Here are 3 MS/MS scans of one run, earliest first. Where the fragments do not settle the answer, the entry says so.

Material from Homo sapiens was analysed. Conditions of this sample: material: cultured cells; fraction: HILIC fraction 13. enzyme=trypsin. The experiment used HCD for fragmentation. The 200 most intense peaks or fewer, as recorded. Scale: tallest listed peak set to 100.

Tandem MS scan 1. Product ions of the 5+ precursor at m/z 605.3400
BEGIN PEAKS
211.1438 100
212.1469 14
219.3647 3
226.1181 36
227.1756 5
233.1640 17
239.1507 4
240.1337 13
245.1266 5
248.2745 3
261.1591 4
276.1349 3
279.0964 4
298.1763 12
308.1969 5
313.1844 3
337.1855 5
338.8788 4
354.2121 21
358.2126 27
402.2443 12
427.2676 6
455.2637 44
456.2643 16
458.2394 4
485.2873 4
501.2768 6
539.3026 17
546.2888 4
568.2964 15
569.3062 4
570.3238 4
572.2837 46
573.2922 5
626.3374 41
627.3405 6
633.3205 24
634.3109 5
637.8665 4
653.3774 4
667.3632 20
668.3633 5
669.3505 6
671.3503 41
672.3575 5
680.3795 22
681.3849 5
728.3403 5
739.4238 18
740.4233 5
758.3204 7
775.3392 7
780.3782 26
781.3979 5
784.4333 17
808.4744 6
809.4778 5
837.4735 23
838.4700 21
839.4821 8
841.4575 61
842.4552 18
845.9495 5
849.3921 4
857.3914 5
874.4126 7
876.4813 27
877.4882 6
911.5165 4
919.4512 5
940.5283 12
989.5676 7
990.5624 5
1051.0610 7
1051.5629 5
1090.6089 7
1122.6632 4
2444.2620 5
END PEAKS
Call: IPPLFPQKPLSLFQTSHTLHLSHLNR picked at isotope +1 (0.60); alternatively IPPLFPQ(+0.98)KPLSLFQTSHTLHLSHLNR (0.30)
From protein: Cell cycle and apoptosis regulator protein 2 (CCAR2, Q8N163); Position in protein: 155-180; Taxon: Homo sapiens
Assigned peaks under the best match: 211.1438: b2, 212.1469: b2 M+1, 298.1763: int PLS, 308.1969: b3, 354.2121: int PQK, 358.2126: int PLF, 402.2443: y3, 455.2637: int PPLF, 456.2643: int PPLF M+1, 539.3026: y4, 626.3374: y5, 627.3405: y5 M+1, 680.3795: int PPLFPQ, 681.3849: int PPLFPQ M+1, 739.4238: y6, 740.4233: y6 M+1, 845.9495: y14^2, 876.4813: y7, 877.4882: y7 M+1, 989.5676: y8, 990.5624: y8 M+1, 1051.0610: y18^2, 1051.5629: y18^2 M+1, 1090.6089: y9

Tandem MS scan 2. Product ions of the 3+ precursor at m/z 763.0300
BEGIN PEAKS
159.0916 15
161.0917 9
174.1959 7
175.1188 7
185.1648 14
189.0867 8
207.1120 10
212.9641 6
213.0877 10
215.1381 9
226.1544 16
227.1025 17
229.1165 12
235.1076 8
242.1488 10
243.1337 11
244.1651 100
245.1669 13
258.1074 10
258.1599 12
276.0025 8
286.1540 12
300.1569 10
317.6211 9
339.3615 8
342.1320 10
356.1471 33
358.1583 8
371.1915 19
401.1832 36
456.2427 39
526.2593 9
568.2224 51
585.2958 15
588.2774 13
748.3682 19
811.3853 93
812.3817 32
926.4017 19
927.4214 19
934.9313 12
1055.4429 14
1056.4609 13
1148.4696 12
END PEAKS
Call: VWDIAYLQEIEDPEEPDPK picked at isotope +1 (0.75); alternatively VWDIAYLQ(+0.98)EIEDPEEPDPK (0.15)
From protein: WD repeat-containing protein 3 (WDR3, Q9UNX4); Position in protein: 217-235; Taxon: Homo sapiens
Assigned peaks under the best match: 159.0916: imm W, 207.1120: int AY-CO, 213.0877: int DP, 215.1381: int EI-CO, 226.1544: y2-H2O, 227.1025: int PE, 229.1165: int DI, 235.1076: int AY, 242.1488: int LQ, 243.1337: int EI, 244.1651: y2, 245.1669: y2 M+1, 258.1074: int QE, 258.1599: a2, 286.1540: b2, 300.1569: int DIA, 358.1583: int IED, 371.1915: int LQE, 401.1832: b3, 456.2427: y4, 568.2224: int PEEPD, 585.2958: b5, 748.3682: b6, 811.3853: y7, 812.3817: y7 M+1, 926.4017: y8, 934.9313: y16-NH3^2, 1055.4429: y9

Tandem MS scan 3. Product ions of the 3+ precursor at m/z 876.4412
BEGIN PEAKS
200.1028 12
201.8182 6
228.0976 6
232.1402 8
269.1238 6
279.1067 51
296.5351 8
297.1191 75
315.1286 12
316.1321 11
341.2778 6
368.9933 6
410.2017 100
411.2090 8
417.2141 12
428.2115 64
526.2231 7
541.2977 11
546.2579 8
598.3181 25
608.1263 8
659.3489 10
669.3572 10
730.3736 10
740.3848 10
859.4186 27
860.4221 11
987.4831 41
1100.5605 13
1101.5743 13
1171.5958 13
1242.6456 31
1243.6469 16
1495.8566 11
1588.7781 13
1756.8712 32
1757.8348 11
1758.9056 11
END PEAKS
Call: (+43.01)-PSSLLGAAMPASTSAAALQEALENAGR (0.99)
Elemental formula: C109H183N33O40S; Theoretical neutral mass: 2626.3021 Da; Precursor error: -0.1 ppm; From protein: Nuclear pore complex protein Nup155 (NUP155, O75694); Position in protein: 2-28; Taxon: Homo sapiens; Order not shown by the fragments: P1-S2, P10-A11, S12-A15, N24-A25, G26-R27
Assigned peaks: 200.1028: a2, 228.0976: b2, 232.1402: y2, 297.1191: b3-H2O, 315.1286: b3, 410.2017: b4-H2O, 411.2090: b4-H2O M+1, 417.2141: y4, 428.2115: b4, 541.2977: b5, 546.2579: y5, 598.3181: b6, 659.3489: y6, 669.3572: b7, 730.3736: y7, 740.3848: b8, 859.4186: y8, 860.4221: y8 M+1, 987.4831: y9, 1100.5605: y10, 1171.5958: y11, 1242.6456: y12, 1243.6469: y12 M+1, 1588.7781: y16, 1756.8712: y18